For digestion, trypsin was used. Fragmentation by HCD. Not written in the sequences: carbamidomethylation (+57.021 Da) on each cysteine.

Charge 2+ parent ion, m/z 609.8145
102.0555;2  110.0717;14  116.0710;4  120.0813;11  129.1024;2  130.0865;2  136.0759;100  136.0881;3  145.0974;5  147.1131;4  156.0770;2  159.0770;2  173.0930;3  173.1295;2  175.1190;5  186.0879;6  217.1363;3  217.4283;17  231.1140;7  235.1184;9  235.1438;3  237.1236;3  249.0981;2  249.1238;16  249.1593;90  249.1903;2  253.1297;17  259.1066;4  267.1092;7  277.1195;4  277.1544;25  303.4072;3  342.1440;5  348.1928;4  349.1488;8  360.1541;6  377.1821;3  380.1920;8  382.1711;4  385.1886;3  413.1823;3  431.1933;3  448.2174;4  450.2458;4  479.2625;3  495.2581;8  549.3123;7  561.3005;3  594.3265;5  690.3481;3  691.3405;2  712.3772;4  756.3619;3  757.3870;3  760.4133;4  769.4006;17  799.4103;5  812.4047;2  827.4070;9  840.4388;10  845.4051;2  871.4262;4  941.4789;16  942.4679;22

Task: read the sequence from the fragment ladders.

Precursor m/z 609.8145 at 2+ works out to 1217.614 Da neutral mass.

The y ions, taken from the C-terminus, build up from water plus a proton (19.018):
y1 116.0710: +97.0532 = P
y2 253.1297: +137.0587 = H
y3 382.1711: +129.0414 = E
y4 495.2581: +113.0870 = L/I
y5 594.3265: +99.0684 = V
y6 757.3870: +163.0605 = Y
y7 871.4262: +114.0392 = N
y8 942.4679: +71.0417 = A
Going from the last y ion to the whole peptide (MH+): 276.15 = a gap, perhaps L/I + Y

b fragments, read from the N-terminus, starting with one proton (1.007):
b2 277.1544: +276.1471 = a gap, perhaps L/I + Y
b3 348.1928: +71.0384 = A

Together the steps give [276.1471]ANYVLEHP, with each open stretch written as its mass. Read L as L or I.

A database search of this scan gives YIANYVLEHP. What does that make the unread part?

- YI: calculated 276.147, observed 276.1471
The peptide's calculated mass is 1217.608 Da.

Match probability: 99%
Peak labels: immonium E = 102.0555, immonium H = 110.0717, y1 = 116.0710, immonium Y = 136.0759, internal AN = 186.0879, y2-H2O = 235.1184, internal EH-H2O = 249.0981, a2 = 249.1593, y2 = 253.1297, internal EH = 267.1092, b2 = 277.1544, b3 = 348.1928, internal ANY = 349.1488, internal NYV = 377.1821, internal LEH = 380.1920, y3 = 382.1711, internal ANYV = 448.2174, internal VLEH = 479.2625, y4 = 495.2581, y5 = 594.3265, y6 = 757.3870, y7 = 871.4262, y8 = 942.4679